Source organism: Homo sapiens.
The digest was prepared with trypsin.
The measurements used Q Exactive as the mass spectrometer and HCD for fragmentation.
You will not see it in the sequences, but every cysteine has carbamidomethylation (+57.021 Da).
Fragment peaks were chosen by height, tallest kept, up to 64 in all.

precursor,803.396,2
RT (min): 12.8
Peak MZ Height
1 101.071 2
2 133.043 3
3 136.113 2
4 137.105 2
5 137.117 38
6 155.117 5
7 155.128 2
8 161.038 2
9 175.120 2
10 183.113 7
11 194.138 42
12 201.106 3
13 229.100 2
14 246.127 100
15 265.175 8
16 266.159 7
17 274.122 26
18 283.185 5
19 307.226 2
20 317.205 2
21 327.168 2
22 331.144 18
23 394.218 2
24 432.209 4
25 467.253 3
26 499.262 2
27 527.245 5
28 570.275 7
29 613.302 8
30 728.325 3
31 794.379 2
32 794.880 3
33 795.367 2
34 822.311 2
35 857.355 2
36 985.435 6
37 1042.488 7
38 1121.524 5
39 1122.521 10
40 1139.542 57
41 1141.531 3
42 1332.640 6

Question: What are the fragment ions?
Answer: y1 155.128, y2 283.185, y4 499.262, y5 613.302, y6 728.325, y10 1042.488, y11 1139.542, y11^2+ 570.275, b2 274.122, b3 331.144, b4 467.253, y1-18 137.117, y2-18 265.175, y2-17 266.159, y3-18 394.218, y11-18 1121.524, y11-17 1122.521, a1 133.043, a2 246.127, parent-17^2+ 794.880, int GK[+8.0142] 194.138, int PGGSLD 527.245, immonium Q 101.071

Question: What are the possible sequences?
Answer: CIGK[+8.0142]PGGSLDNSEQK[+8.0142]
ID confidence: confident, 99%

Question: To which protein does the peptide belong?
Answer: Mitochondrial import inner membrane translocase subunit Tim13 (TIMM13, Q9Y5L4), residues 50 to 64.

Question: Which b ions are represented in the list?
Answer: b2, b3 and b4.

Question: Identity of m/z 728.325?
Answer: The m/z 728.325 peak is y6, meaning the last 6 residues (DNSEQK), charge 1+.